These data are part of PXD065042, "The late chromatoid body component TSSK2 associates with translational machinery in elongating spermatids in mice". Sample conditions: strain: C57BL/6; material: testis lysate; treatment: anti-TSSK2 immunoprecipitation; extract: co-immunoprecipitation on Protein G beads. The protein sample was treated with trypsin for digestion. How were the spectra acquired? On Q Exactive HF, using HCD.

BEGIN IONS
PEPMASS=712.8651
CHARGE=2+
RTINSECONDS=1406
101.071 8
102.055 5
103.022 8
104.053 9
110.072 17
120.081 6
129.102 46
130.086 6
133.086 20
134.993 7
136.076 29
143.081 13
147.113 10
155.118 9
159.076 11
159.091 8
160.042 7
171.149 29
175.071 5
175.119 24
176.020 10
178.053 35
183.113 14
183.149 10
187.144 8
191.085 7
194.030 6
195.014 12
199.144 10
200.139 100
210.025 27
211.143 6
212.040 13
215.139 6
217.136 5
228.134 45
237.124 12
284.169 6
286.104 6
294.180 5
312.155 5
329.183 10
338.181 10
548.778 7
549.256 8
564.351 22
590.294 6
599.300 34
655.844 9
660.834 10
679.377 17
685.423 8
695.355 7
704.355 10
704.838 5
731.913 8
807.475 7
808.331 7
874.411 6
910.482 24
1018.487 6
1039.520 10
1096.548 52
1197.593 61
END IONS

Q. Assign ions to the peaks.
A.
- y1 +R, 175.119
- y2 +Y, 338.181
- y4 +LI, 564.351
- y5 +D, 679.377
- y6 +K, 807.475
- y7 +C, 910.482
- y8 +E, 1039.520
- y9 +G, 1096.548
- y9(2+), 548.778
- y10 +T, 1197.593
- y10(2+), 599.300
- y11(2+) +L, 655.844
- b2 +NL, 228.134
- b3 +T, 329.183
- y10-H2O(2+), 590.294
- b3-NH3, 312.155
- a2, 200.139
- precursor-NH3(2+), 704.355
- int. TG, 159.076
- int. LT-CO, 187.144
- int. LT, 215.139
- Imm-E, 102.055
- Imm-Y, 136.076

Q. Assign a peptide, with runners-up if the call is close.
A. NLTGECKDLIYR - 0.99